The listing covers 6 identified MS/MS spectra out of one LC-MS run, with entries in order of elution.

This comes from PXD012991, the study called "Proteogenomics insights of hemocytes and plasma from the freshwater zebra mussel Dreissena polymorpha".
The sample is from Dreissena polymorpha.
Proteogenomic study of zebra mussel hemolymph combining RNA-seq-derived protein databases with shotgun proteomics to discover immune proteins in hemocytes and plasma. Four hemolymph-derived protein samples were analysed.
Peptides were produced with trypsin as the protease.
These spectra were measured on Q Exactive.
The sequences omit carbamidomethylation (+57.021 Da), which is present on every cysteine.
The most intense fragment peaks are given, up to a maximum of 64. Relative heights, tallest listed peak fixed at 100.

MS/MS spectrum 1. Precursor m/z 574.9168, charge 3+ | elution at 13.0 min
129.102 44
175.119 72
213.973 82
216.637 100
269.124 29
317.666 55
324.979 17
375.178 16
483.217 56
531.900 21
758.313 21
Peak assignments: 216.637 y3²⁺, 175.119 y1, 483.217 y8²⁺, 317.666 y5²⁺, 269.124 b2-NH3, 531.900 y13³⁺, 758.313 b6, 375.178 y6²⁺
Top hit: ERPMEDSEDSDTRR - probable, 90%

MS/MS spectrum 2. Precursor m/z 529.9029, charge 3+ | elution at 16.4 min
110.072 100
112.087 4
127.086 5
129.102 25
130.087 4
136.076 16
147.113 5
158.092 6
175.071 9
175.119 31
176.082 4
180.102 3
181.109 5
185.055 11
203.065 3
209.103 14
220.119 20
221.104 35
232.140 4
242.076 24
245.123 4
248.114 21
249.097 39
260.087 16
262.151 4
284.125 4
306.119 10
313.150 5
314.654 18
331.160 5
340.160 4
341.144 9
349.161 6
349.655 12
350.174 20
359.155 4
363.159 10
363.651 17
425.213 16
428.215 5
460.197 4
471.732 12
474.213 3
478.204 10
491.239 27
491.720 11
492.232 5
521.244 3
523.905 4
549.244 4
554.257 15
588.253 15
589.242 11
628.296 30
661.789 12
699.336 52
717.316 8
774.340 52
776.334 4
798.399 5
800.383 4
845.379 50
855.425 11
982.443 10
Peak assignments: 110.072 imm H, 774.340 y6, 845.379 y7, 249.097 b2-NH3, 175.119 y1, 248.114 b2-H2O, 363.651 b7-NH3²⁺, 136.076 imm Y, 425.213 y3, 554.257 y4, 588.253 b6-H2O, 209.103 int HA, 661.789 y12²⁺, 491.720 y8²⁺, 589.242 b6-NH3, 363.159 b7-H2O²⁺, 982.443 y8, 306.119 b3-NH3, 341.144 int GPGE, 717.316 y5, 158.092 y1-NH3, 349.161 int HGPG, 181.109 int HA-CO, 245.123 y2-NH3, 460.197 b5-NH3, 284.125 int PGE, 262.151 y2, 549.244 int PGEHAG, 523.905 parent-H2O³⁺, 112.087 imm R-NH3
Top hit: QHGPGEHAGYEYSR - confident, 99%

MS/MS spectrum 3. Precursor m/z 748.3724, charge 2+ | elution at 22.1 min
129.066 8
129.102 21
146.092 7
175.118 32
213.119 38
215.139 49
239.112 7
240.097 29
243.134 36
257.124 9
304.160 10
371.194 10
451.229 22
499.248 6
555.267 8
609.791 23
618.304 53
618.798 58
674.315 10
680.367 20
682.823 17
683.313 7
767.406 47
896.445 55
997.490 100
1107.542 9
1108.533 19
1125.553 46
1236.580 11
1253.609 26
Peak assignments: 997.490 y8, 618.798 y10-NH3²⁺, 896.445 y7, 618.304 y10-H2O²⁺, 215.139 a2, 767.406 y6, 1125.553 y9, 243.134 b2, 175.118 y1, 1253.609 y10, 451.229 y3, 680.367 y5, 1108.533 y9-NH3, 682.823 y11-H2O²⁺, 1236.580 y10-NH3, 371.194 b3, 304.160 y2, 257.124 int QQ, 1107.542 y9-H2O, 683.313 y11-NH3²⁺, 499.248 b4
Top hit: IEQQTESTKFER - confident, 99%

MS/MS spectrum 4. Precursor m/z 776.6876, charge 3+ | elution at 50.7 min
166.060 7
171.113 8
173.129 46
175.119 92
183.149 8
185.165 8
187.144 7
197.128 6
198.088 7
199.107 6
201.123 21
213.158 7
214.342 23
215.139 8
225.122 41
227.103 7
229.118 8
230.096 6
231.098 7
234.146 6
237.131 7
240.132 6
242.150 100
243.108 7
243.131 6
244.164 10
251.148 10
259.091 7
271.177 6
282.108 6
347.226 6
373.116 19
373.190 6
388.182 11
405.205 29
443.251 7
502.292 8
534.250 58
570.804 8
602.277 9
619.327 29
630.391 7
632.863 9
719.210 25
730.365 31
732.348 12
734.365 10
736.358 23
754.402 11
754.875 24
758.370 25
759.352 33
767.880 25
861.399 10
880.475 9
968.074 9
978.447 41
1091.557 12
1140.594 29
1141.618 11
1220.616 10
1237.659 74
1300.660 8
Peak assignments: 242.150 b2, 1237.659 y10, 978.447 y16²⁺, 225.122 b2-NH3, 619.327 y10²⁺, 1140.594 y9, 719.210 int PCDGCE, 754.875 y12-H2O²⁺, 373.116 int PCD, 1220.616 y10-NH3, 880.475 y7, 502.292 y4, 570.804 y9²⁺, 630.391 y5, 373.190 b3
Top hit: LQMPCDGCEPPYSYKNQLK - probable, 90%

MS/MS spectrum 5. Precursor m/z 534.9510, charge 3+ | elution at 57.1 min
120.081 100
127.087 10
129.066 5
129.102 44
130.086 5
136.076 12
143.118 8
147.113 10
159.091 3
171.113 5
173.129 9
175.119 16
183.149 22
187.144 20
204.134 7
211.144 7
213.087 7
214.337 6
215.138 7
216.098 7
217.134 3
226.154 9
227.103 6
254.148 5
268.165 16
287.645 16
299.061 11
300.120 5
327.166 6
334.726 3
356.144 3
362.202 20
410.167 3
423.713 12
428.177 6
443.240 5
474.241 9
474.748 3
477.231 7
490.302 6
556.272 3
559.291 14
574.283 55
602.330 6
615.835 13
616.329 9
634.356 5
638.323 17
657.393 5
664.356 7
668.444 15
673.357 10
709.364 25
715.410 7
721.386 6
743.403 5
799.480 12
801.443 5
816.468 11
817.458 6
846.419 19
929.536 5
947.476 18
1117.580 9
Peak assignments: 120.081 imm F, 709.364 y6, 846.419 y7, 947.476 y8, 638.323 y5, 175.119 y1, 268.165 int PLG, 559.291 y10²⁺, 615.835 y11²⁺, 136.076 imm Y, 423.713 y7²⁺, 474.241 y8²⁺, 1117.580 y10, 664.356 y12²⁺, 443.240 y12³⁺, 129.066 b2
Top hit: GAFPLGLTHASNYVR - confident, 99%

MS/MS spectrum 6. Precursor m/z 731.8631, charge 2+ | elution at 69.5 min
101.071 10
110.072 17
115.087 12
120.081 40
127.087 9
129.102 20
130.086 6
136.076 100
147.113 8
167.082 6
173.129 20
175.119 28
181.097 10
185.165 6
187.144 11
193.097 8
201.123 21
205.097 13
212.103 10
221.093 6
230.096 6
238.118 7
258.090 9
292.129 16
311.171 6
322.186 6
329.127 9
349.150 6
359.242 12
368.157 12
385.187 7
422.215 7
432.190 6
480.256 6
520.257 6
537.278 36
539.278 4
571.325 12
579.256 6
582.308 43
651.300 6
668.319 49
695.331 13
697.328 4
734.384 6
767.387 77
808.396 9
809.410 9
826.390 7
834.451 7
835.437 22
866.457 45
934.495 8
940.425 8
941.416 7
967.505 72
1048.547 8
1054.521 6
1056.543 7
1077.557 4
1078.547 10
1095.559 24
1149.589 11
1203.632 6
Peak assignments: 136.076 imm Y, 767.387 y7, 967.505 y9, 668.319 y6, 866.457 y8, 120.081 imm F, 537.278 y5, 175.119 y1, 1095.559 y10, 201.123 int TV, 173.129 int TV-CO, 292.129 int YQ, 205.097 b2, 368.157 b3, 101.071 imm Q, 193.097 int GY-CO, 579.256 b5-H2O, 349.150 int GYQ, 480.256 y4, 322.186 y2, 221.093 int GY, 520.257 y5-NH3, 651.300 y6-NH3, 539.278 y10-H2O²⁺, 1077.557 y10-H2O
Top hit: FGYQTVVMGASFR - confident, 99%